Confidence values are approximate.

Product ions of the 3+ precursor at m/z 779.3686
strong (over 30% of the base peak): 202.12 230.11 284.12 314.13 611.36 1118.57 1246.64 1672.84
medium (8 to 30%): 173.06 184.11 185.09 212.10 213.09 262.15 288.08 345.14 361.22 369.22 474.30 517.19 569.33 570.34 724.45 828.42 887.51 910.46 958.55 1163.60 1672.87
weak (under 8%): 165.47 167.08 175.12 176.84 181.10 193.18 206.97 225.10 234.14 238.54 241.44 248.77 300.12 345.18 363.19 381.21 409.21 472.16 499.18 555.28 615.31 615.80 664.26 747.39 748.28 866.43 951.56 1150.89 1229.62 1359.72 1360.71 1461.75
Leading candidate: [Carbamidomethyl]-TADGDFPDTIQC[Carbamidomethyl]AYIHLVSR [0.70]; alternatively something else [0.30]
Neutral mass: 2335.084 Da
Labelled peaks: 173.06 is internal-DG, 175.12 is y1, 185.09 is internal-PD-CO, 202.12 is a2, 212.10 is b2-H2O, 213.09 is internal-PD, 230.11 is b2, 262.15 is y2, 288.08 is internal-DGD, 314.13 is internal-PDT, 345.14 is b3, 361.22 is y3, 474.30 is y4, 499.18 is b5-H2O, 517.19 is b5, 555.28 is internal-PDTIQ, 611.36 is y5, 615.31 is y10-NH3(2+), 664.26 is b6, 724.45 is y6, 828.42 is y14-NH3(2+), 887.51 is y7, 910.46 is y15(2+), 958.55 is y8, 1118.57 is y9, 1229.62 is y10-NH3, 1246.64 is y10, 1359.72 is y11, 1672.84 is y14

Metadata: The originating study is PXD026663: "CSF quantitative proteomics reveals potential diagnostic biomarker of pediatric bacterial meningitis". The specimen is from Homo sapiens. Sample conditions: material: cerebrospinal fluid. Protease used: trypsin. Mass spectrometer used: Q Exactive. Charge deconvolution was applied to those fragments whose charge was readable.